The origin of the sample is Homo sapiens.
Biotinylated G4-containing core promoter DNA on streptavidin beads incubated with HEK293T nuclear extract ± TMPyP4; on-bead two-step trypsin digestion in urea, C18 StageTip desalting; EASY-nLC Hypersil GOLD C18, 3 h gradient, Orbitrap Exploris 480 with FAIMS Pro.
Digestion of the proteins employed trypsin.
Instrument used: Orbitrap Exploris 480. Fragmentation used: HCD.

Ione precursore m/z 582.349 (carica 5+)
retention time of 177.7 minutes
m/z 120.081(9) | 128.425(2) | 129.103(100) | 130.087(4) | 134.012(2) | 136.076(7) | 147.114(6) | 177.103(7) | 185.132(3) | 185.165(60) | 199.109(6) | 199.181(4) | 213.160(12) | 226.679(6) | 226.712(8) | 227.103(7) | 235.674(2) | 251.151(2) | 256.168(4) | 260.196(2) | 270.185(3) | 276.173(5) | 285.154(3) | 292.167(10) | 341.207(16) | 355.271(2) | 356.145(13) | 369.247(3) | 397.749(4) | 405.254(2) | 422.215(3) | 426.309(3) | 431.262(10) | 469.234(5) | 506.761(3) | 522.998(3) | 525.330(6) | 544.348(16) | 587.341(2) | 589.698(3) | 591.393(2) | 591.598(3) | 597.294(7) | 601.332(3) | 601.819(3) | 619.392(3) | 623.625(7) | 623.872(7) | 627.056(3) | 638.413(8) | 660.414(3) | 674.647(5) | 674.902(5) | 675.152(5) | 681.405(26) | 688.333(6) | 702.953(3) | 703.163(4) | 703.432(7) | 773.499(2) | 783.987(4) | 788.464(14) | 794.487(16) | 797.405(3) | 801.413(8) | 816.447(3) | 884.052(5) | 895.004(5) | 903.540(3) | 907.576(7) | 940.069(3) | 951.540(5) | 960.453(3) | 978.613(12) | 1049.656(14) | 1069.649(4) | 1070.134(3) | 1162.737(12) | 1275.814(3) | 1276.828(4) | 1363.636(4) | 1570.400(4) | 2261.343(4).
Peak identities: y1 = 147.114; y2 = 260.196; y4 = 431.262; y5 = 544.348; y6 = 681.405; y6^2 = 341.207; y7 = 794.487; y7^2 = 397.749; y8 = 907.576; y9 = 978.613; y10 = 1049.656; y10^2 = 525.330; y11 = 1162.737; y12 = 1275.814; y12^2 = 638.413; y14^2 = 783.987; y14^3 = 522.998; y16^2 = 884.052; y16^3 = 589.698; y21^3 = 788.464; b2 = 213.160; b3 = 270.185; y1-H2O = 129.103; y1-NH3 = 130.087; a2 = 185.165; internal PE-CO = 199.109; internal PE = 227.103; internal LH = 251.151; internal LAA = 256.168; internal FK = 276.173; internal LGN = 285.154; internal YK = 292.167; internal KIL = 355.271; internal PEE = 356.145; internal YKI = 405.254; internal HLGN = 422.215; internal KILA = 426.309; internal PEEI = 469.234; internal PEEIQ = 597.294; imm. F = 120.081; imm. Y = 136.076; y12 isotope = 1276.828
Top hit: VIGFKPEEIQTVYKILAAILHLGNLK
Est. probability: 0.99
Other candidates: none close
Modifications: none | Molecular formula: C138H227N33O35 | Calculated mass: 2906.6997 Da | Share of listed intensity explained: 73% | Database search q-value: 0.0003 | From protein: Unconventional myosin-Id (MYO1D, O94832) | Position in protein: 256-281 | Neutral mass: 2906.709 Da